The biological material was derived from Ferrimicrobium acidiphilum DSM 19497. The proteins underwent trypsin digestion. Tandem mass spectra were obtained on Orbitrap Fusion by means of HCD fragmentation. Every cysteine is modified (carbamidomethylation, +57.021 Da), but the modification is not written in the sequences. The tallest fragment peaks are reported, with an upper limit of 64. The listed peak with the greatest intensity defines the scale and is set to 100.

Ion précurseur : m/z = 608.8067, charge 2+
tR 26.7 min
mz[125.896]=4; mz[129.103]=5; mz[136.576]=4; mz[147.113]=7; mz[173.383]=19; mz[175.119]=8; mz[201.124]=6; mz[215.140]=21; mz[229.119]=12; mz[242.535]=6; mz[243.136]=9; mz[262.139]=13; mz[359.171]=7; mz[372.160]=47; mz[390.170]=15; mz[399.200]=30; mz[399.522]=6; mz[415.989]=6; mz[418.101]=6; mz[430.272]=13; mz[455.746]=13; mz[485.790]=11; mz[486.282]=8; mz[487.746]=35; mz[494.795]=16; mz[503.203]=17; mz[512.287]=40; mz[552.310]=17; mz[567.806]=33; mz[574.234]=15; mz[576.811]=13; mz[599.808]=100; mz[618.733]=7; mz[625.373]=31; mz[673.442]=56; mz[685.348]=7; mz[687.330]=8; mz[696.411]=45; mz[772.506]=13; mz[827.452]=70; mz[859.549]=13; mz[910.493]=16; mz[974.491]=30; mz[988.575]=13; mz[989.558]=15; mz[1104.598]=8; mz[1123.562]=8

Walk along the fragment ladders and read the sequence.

The precursor at m/z 608.8067, charge 2+, has a neutral mass of 1215.599 Da.

y series, C-terminal end first, starting from the mass of water plus a proton (19.018):
y1 147.113: +128.095 = K
y2 262.139: +115.026 = D
y3 399.200: +137.061 = H
y4 512.287: +113.087 = L/I
y5 625.373: +113.086 = L/I
y6 696.411: +71.038 = A
y7 827.452: +131.041 = M
y8 974.491: +147.039 = M(+15.99)
From the last y ion up to MH+: 242.12 = a gap (could be E + L/I, or N + Q, in either order)

The b-ion series, read from the N-terminus, with a start of 1.007 (one proton):
b2 243.136: +242.129 = a gap (could be E + L/I, or K + N, in either order)
b3 390.170: +147.034 = M(+15.99)

Reading, N- to C-terminus: [242.129]M(+15.99)MALLHDK (unresolved stretches are given as masses). L is written for L/I.

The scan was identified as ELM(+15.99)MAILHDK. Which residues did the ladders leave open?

EL weighs 242.127, for the gap of 242.129.
The whole peptide comes to 1215.599 Da, against 1215.599 measured.

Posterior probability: 99%
Interpreted peaks: y1-H2O = 129.103, y1 = 147.113, a2 = 215.140, b2 = 243.136, y2 = 262.139, b3-H2O = 372.160, b3 = 390.170, y3 = 399.200, y8-CH4SO^2 = 455.746, y8^2 = 487.746, b4-H2O = 503.203, y4 = 512.287, b5-H2O = 574.234, precursor-CH4SO^2 = 576.811, precursor-H2O^2 = 599.808, y5 = 625.373, b6-H2O = 687.330, y6 = 696.411, y7 = 827.452, y8-CH4SO = 910.493, y8 = 974.491